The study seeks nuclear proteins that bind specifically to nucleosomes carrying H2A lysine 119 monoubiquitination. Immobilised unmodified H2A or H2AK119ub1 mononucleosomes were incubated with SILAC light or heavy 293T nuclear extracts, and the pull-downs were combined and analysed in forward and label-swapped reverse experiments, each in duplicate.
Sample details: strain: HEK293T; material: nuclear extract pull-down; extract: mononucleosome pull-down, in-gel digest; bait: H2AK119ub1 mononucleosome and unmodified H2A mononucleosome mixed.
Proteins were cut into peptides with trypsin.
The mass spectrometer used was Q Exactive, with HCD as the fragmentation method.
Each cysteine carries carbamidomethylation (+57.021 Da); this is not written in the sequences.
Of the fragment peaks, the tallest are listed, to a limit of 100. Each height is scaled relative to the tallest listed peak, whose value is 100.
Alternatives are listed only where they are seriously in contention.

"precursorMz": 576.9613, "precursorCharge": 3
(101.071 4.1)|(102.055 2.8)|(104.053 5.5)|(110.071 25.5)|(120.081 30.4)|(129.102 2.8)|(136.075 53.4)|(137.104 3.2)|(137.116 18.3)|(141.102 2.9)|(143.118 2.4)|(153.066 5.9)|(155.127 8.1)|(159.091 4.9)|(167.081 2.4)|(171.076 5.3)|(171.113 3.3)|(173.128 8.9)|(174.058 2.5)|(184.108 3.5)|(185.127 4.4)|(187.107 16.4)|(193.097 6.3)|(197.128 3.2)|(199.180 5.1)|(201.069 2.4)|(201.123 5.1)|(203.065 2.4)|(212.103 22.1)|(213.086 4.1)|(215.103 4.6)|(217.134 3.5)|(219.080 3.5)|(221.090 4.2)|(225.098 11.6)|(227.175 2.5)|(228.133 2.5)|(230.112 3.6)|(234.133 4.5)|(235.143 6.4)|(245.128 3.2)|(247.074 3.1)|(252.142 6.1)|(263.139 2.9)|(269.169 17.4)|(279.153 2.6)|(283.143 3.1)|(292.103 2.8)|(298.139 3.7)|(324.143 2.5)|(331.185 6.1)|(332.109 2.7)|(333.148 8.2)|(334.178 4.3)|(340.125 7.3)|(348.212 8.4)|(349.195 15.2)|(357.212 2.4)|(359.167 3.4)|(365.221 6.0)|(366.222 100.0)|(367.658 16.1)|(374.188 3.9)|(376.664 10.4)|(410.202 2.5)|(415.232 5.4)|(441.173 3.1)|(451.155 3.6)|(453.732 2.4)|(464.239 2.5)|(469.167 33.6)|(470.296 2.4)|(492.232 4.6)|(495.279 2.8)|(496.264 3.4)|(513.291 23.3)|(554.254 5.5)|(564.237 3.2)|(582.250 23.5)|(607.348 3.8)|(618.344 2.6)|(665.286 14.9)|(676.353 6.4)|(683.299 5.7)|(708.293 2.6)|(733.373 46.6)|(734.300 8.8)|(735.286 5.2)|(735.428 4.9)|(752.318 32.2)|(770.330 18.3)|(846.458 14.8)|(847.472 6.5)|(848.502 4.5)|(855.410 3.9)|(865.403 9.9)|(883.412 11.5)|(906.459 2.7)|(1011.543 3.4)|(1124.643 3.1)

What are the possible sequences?
HSDELTSLLGYFPNK[Label:13C(6)15N(2)]
Confidence: confident

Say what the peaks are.
y1 (155.127), y2 (269.169), y3 (366.222), y4 (513.291), y5 (676.353), y6 (733.373), y7 (846.458), b2 (225.098), b3 (340.125), b4 (469.167), b5 (582.250), b6 (683.299), b7 (770.330), b8 (883.412), y1-H2O (137.116), y2-NH3 (252.142), y3-H2O (348.212), y3-NH3 (349.195), y4-H2O (495.279), y4-NH3 (496.264), b4-H2O (451.155), b5-H2O (564.237), b6-H2O (665.286), b6-H2O++ (333.148), b7-H2O (752.318), b7-H2O++ (376.664), b8-H2O (865.403), a4 (441.173), a5 (554.254), int. LG-CO (143.118), int. LG (171.113), int. SL-CO (173.128), int. PN-CO (184.108), int. GY-CO (193.097), int. LL-CO (199.180), int. SL (201.123), int. SD (203.065), int. PN (212.103), int. FP-CO (217.134), int. GY (221.090), int. LL (227.175), int. FP (245.128), int. SDE (332.109), imm E (102.055), imm H (110.071), imm F (120.081), imm Y (136.075)

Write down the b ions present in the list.
b2, b3, b4, b5, b6, b7 and b8.